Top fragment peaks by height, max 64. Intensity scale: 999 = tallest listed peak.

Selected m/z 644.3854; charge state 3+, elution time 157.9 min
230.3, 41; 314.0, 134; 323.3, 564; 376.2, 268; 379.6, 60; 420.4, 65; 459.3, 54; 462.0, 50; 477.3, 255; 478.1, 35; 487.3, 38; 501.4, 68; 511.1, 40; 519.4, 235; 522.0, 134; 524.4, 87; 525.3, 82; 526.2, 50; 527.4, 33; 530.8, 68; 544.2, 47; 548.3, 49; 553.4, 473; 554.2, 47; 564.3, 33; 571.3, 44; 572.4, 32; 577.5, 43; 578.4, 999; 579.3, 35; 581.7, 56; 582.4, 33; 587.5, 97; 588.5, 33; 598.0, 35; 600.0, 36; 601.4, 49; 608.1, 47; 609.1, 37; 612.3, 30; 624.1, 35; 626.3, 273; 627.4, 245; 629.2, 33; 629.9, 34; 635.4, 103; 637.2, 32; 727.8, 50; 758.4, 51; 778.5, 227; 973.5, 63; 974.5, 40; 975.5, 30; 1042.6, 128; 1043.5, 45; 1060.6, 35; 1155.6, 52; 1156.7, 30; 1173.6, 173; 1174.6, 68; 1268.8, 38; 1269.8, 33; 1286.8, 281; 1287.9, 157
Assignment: TPIGSFLGSLSLLPATK(tmt), probability 99%
Theoretical neutral mass: 1930.1342 Da
Precursor mass error: +0.1 ppm
Intensity explained: 56%
From protein: Acetyl-CoA acetyltransferase, mitochondrial (ACAT1, P24752)
Precursor neutral mass: 1930.134 Da
Order taken from the database: T1-L10
Labelled peaks:
y4 2+	323.3
y1	376.2
y2-H2O	459.3
y2	477.3
b10 2+	487.3
b11-H2O 2+	522.0
b11 2+	530.8
y3	548.3
b12-H2O 2+	578.4
b12 2+	587.5
y5	758.4
b16 2+	778.5
b10	973.5
b10 13C	974.5
b11-H2O	1042.6
b11-H2O 13C	1043.5
b11	1060.6
b12-H2O	1155.6
b12-H2O 13C	1156.7
b12	1173.6
b12 13C	1174.6
b13	1286.8
b13 13C	1287.9

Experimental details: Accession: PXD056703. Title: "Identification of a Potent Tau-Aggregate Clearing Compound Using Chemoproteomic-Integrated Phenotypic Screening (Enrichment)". The sample was prepared from Homo sapiens. Recorded for this sample: strain: SH-SY5Y; material: cell lysate; extract: streptavidin enrichment of probe-labelled proteins. The digestion used trypsin. The peptide ions were fragmented by CID; the mass spectrometer was Orbitrap Fusion Lumos. The fragment scans are low resolution (about ±0.5 m/z).